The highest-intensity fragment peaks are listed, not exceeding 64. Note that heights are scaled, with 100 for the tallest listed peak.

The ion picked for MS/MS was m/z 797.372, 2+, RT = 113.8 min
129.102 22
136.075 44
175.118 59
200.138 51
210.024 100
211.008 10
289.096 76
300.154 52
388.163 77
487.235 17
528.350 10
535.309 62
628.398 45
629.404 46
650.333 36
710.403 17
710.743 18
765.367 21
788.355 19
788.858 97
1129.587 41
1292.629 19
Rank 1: C[Carbamidomethyl]QVVNLDDDFGRR
Certainty: confident
Other candidates: none
PTMs: carbamidomethylation on C1 | Chemical formula: C65H104N22O23S | Calculated monoisotopic mass: 1592.7365 Da | Bond coverage: 7 of 12 | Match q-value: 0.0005 | From protein: UDP-N-acetylmuramoyl-L-alanyl-D-glutamate--2,6-diaminopimelate ligase (murE, Q88N81) | Location: 229-241 | Organism: Pseudomonas putida | Observed mass: 1592.729 Da | Residues whose order the peaks leave open: C1-Q2, N5-D7, F10-R12
Annotated peaks: 175.118: y1, 289.096: b2, 388.163: b3, 487.235: b4, 535.309: y4, 650.333: y5, 765.367: y6, 788.355: parent-H2O²⁺, 788.858: parent-NH3²⁺

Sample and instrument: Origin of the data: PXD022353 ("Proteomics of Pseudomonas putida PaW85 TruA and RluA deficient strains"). The material is from Pseudomonas putida KT2440. Recorded for this sample: strain: PaW85 (KT2440 isogenic); material: whole cells; genotype: rluA deletion; medium: M9 glucose + casamino acids; time: mid-log phase. Proteins were digested with trypsin. Spectra from LTQ Orbitrap XL.